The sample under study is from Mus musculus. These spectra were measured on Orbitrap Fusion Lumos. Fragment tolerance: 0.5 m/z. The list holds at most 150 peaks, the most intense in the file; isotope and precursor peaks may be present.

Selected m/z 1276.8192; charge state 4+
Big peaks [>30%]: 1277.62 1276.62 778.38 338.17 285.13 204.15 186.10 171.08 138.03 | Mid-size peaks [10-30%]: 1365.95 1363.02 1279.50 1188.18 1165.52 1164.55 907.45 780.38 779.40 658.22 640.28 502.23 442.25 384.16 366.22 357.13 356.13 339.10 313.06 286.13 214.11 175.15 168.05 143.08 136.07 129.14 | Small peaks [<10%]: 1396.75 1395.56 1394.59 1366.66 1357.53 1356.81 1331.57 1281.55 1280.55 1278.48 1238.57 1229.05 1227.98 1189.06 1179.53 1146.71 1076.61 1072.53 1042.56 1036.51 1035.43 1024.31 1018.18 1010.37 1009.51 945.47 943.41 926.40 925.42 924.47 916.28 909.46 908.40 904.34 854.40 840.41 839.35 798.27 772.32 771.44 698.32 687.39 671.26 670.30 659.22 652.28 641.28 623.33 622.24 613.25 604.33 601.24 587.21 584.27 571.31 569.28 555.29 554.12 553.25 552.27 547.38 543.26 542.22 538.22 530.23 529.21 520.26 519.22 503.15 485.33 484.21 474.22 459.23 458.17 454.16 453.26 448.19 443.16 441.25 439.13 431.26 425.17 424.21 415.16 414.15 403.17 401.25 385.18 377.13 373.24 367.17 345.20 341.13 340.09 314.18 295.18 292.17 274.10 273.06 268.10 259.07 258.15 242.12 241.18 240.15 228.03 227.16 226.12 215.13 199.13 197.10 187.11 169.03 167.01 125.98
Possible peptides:
1) AVNVYGTSEPSQESELTAVGEKPEEPKDEVEVS(ph)DDDEKEPEVDYR | 35%
2) AVNVYGTS(ph)EPSQESELTAVGEKPEEPKDEVEVSDDDEKEPEVDYR | 15%
3) AVNVYGTSEPSQES(ph)ELTAVGEKPEEPKDEVEVSDDDEKEPEVDYR | 15%
4) AVNVYGTSEPSQESELT(ph)AVGEKPEEPKDEVEVSDDDEKEPEVDYR | 10%
5) something unlisted | 25%
Peak annotations, assuming the first: 136.07 [imm Y]; 143.08 [a2]; 171.08 [b2]; 175.15 [y1]; 285.13 [b3]; 338.17 [y2]; 366.22 [b4-H2O]; 384.16 [b4]; 385.18 [b4 isotope]; 453.26 [y3]; 530.23 [b5-NH3]; 547.38 [b5]; 552.27 [y4]; 604.33 [b6]; 640.28 [y10^2]; 778.38 [y6]; 779.40 [y6 isotope]; 907.45 [y7]; 908.40 [y7 isotope]; 943.41 [y23^3]; 1035.43 [y8]; 1164.55 [y9]; 1165.52 [y9 isotope]; 1279.50 [y10]; 1280.55 [y10 isotope]; 1365.95 [y22^2 or y23-H3PO4^2]; 1394.59 [y11]; 1395.56 [y11 isotope]